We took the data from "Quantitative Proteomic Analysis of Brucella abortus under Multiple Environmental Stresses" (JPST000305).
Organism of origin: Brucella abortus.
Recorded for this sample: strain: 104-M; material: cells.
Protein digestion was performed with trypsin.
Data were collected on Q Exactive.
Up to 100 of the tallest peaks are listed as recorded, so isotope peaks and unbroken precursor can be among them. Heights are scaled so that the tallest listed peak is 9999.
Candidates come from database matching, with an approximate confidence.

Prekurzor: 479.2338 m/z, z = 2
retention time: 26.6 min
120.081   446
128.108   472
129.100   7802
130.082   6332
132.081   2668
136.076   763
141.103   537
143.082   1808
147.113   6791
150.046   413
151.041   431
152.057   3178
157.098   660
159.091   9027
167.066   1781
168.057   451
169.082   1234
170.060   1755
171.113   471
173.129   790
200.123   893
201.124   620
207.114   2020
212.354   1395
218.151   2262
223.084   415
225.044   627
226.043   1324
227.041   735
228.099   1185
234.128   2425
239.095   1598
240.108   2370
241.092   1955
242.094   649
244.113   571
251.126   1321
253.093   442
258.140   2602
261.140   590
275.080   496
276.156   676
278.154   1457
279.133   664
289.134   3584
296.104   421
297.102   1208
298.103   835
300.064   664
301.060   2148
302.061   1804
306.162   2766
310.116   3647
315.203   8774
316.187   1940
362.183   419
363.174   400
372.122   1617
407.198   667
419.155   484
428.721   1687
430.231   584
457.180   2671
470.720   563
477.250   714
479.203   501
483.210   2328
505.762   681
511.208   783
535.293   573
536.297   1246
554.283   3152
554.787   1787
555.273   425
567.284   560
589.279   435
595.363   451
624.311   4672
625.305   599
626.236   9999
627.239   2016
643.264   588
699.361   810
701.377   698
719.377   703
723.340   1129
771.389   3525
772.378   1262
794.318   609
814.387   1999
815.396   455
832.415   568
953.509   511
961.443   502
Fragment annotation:
- y1 +K, 147.113
- y2 +A, 218.151
- y3 +P, 315.203
- y4 +D, 430.231
- y6 +GH, 624.311
- y7 +F, 771.389
- b5, 643.264
- a2, 306.162
- p-NH3(2+), 470.720
- int(GHD), 310.116
- imm F, 120.081
- imm W, 159.091
Assignment: WFGHDPAK
Confidence: 0.99
Modifications: none
Molecular formula: C46H60N12O11
Precursor error: +2.7 ppm
Bonds covered: 6 of 7
Source protein: Uroporphyrin-III C-methyltransferase (BruAb2_0745, Q577N7)
Location: 54-61
Taxon: Brucella abortus
Measured neutral mass: 956.453 Da
Residues whose order the peaks leave open: G3-H4